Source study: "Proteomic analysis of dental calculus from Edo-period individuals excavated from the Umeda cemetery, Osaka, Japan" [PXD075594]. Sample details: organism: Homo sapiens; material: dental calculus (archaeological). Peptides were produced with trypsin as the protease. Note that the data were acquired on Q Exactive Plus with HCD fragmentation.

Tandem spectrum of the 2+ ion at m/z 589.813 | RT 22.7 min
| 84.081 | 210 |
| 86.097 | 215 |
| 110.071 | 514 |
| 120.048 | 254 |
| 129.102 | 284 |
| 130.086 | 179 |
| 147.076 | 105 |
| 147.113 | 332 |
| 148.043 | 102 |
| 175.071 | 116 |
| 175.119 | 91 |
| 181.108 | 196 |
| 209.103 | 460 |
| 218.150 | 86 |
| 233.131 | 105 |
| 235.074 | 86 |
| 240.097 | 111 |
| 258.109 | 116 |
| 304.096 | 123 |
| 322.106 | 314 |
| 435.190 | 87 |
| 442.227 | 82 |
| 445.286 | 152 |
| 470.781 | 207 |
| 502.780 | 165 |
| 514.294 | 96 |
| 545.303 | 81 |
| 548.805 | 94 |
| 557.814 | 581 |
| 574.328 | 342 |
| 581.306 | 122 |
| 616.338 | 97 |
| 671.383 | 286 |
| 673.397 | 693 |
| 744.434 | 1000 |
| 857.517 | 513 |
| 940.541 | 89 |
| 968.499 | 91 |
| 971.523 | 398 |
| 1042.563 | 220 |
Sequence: SSM[Oxidation]LAVERAAK, 99%
Modifications: oxidation on M3
Theoretical neutral mass: 1177.6125 Da
Intensity explained: 64%
Bonds covered: 8 of 10
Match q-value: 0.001
Neutral mass: 1177.611 Da
Order taken from the database: R8-A9
Fragment matches: y1 147.11, y2 218.15, y4 445.29, y5 574.33, y6 673.40, y7 744.43, y8 857.52, y9^2 502.78, b2 175.07, b3 322.11, b4 435.19, y1-18 129.10, y1-17 130.09, y9-64^2 470.78, b3-64 258.11, b3-18 304.10, b5-64 442.23, a2 147.08, parent-64^2 557.81, internal SM[Oxidation] 235.07, immonium K-17 84.08, immonium L/I 86.10